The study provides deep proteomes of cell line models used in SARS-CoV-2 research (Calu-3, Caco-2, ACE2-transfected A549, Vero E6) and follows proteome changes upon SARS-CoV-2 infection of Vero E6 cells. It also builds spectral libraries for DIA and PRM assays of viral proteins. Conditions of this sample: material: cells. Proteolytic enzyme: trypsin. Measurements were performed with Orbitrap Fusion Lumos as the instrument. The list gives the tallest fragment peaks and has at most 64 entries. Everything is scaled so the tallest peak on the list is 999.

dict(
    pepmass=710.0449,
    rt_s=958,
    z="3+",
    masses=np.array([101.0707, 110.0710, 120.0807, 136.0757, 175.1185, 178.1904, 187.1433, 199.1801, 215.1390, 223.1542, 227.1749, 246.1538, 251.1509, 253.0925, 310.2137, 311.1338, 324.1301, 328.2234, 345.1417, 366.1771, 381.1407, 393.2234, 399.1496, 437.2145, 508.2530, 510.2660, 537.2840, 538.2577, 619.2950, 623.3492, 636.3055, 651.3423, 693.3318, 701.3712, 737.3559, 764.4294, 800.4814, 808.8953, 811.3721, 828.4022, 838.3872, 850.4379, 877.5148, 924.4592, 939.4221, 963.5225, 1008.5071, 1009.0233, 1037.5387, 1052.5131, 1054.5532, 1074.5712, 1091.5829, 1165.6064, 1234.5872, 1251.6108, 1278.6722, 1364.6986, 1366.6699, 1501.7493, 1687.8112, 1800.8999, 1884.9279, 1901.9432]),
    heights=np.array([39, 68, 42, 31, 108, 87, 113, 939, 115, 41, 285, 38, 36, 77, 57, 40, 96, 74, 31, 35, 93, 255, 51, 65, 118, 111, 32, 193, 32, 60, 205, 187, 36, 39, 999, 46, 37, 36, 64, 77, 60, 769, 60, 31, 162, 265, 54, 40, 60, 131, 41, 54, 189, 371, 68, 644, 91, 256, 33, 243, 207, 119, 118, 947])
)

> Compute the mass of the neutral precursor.
(m/z − 1.00728) × 3 = 2127.113 Da.

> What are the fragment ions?
ion	m/z
Q immonium	101.0707
H immonium	110.0710
F immonium	120.0807
y1	175.1185
int(IT-CO)	187.1433
a2	199.1801
int(IT)	215.1390
int(HI-CO)	223.1542
b2	227.1749
y2	246.1538
int(HI)	251.1509
int(DH)	253.0925
b3-H2O	310.2137
int(ADH)	324.1301
b3	328.2234
int(TQD)	345.1417
int(DHI)	366.1771
y3	393.2234
int(LADH)	437.2145
y4	508.2530
b9-H2O 2+	510.2660
y9-H2O 2+	537.2840
y5	636.3055
y6	737.3559
b7	764.4294
y13 2+	808.8953
y7	850.4379
b8	877.5148
y8	963.5225
b9	1037.5387
y9-NH3	1074.5712
y9	1091.5829
b10	1165.6064
y10-NH3	1234.5872
y10	1251.6108
b11	1278.6722
y11	1364.6986
y12	1501.7493
y14	1687.8112
y15	1800.8999
y16-NH3	1884.9279
y16	1901.9432

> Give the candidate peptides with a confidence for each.
1. LITLADHIC(cam)QIITQDFAR | 0.99

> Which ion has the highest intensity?
m/z 737.3559 corresponds to y6, i.e. the last 6 residues (TQDFAR), charge 1+.

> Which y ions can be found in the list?
y1, y2, y3, y4, y5, y6, y7, y8, y9, y10, y11, y12, y13, y14, y15 and y16.

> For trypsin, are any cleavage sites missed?
No missed sites.